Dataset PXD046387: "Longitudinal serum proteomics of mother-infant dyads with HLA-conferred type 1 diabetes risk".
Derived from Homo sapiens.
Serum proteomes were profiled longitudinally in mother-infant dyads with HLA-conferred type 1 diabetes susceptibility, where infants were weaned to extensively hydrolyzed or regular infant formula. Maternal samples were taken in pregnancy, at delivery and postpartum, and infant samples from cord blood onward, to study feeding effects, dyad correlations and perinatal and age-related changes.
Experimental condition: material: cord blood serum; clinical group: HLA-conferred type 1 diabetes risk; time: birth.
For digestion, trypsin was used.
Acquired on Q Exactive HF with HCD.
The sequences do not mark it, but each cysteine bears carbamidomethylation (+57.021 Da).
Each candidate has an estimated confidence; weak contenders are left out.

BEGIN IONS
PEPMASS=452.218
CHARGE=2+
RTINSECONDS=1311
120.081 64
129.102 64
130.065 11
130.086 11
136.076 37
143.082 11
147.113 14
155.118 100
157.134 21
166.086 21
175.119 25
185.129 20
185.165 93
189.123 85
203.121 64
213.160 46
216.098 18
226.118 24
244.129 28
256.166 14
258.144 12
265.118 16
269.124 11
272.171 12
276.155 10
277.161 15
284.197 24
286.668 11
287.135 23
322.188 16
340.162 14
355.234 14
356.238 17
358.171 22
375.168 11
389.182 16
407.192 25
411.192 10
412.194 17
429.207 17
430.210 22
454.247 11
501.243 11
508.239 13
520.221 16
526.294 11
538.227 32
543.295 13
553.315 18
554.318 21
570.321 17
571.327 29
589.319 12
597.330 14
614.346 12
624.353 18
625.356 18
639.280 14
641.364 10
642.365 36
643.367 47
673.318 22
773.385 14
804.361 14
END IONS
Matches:
* VMDKYTF [0.50]
Precursor neutral mass: 902.421 Da
Peaks accounted for: [(166.09, "y_1+"), (673.32, "y_5+"), (804.36, "y_6+"), (412.19, "y_3-H2O+"), (203.12, "a_2+"), (120.08, "F immonium"), (136.08, "Y immonium")]